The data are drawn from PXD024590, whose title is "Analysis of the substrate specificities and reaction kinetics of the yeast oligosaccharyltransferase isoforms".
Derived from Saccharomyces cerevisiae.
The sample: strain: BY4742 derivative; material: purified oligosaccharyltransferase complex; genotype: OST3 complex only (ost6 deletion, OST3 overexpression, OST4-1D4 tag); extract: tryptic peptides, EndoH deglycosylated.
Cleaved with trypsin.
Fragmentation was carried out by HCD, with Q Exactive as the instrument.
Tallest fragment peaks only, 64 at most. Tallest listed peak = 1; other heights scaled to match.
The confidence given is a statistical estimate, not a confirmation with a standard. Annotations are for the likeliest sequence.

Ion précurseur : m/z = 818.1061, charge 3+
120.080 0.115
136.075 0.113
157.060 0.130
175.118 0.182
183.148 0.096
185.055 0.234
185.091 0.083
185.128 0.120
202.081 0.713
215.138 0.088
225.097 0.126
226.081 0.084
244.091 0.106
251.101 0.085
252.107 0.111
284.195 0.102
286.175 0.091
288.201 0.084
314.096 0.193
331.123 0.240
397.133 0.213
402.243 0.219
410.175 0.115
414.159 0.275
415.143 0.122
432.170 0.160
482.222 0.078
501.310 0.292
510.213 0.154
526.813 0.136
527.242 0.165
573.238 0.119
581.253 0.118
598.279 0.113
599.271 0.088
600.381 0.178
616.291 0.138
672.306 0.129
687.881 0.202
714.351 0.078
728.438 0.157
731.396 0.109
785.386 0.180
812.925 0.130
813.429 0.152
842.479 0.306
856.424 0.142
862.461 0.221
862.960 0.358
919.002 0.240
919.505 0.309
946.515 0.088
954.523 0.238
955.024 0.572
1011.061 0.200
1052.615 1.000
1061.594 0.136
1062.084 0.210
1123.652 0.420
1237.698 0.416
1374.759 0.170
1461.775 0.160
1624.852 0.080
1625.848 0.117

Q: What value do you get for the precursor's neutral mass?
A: 2451.296 Da, which is the difference m/z − 1.00728 multiplied by 3.

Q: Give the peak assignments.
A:
136.075 → immonium Y
175.118 → y1
185.055 → b2-17
185.128 → LA internal
202.081 → b2
215.138 → TL internal
225.097 → SH internal
226.081 → NE-18 internal
244.091 → NE internal
251.101 → YS internal
252.107 → HN internal
284.195 → AIV internal
286.175 → TLA internal
288.201 → y2
314.096 → b3-17
331.123 → b3
402.243 → y3
410.175 → SHNA internal
414.159 → b4-18
415.143 → b4-17
432.170 → b4
501.310 → y4
526.813 → y9^2+
527.242 → b5-18
598.279 → b6-18
600.381 → y5
616.291 → b6
687.881 → y12^2+
728.438 → y6
731.396 → y13^2+
812.925 → y14^2+
813.429 → y14^2+ isotope
842.479 → y7
862.461 → y15^2+
862.960 → y15^2+ isotope
919.002 → y16^2+
919.505 → y16^2+ isotope
954.523 → y17^2+
1011.061 → y18^2+
1052.615 → y9
1061.594 → y19^2+
1123.652 → y10
1237.698 → y11
1374.759 → y12
1461.775 → y13
1624.852 → y14
1625.848 → y14 isotope

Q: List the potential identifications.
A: SNETLAIVYSHNAPLNQVVNLR 99%